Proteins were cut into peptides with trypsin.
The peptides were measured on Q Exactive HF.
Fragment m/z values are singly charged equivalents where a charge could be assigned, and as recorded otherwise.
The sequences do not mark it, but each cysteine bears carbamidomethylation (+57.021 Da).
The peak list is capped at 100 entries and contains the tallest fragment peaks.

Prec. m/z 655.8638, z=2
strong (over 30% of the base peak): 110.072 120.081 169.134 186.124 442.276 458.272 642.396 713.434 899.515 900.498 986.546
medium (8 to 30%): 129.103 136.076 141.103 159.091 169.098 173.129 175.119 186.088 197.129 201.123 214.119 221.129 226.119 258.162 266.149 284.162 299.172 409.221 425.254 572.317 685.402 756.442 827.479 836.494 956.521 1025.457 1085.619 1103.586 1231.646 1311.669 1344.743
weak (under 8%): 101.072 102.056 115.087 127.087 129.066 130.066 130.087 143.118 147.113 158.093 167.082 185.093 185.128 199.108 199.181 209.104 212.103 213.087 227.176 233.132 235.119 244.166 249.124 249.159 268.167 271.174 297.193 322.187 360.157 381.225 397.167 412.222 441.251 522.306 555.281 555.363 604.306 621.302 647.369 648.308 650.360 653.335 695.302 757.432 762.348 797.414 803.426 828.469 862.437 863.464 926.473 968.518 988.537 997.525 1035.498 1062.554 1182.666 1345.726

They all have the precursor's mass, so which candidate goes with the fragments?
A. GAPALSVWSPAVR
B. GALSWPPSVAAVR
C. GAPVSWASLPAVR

GAPVSWASLPAVR, choice C. Matched ions (b and y): 6 for A, 3 for B and 12 for C.

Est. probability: 99%
Peak labels:
ion	m/z
y9	986.546
y7	713.434
y6	642.396
y4	442.276
y8	899.515
y1	175.119
PVS internal	284.162
b3	226.119
Imm-W	159.091
PVS-H2O internal	266.149
y10	1085.619
y4-NH3	425.254
y8-H2O^2	441.251
y5	555.363
b5	412.222
APV internal	268.167
a2	101.072
y1-NH3	158.093
b2	129.066
y11	1182.666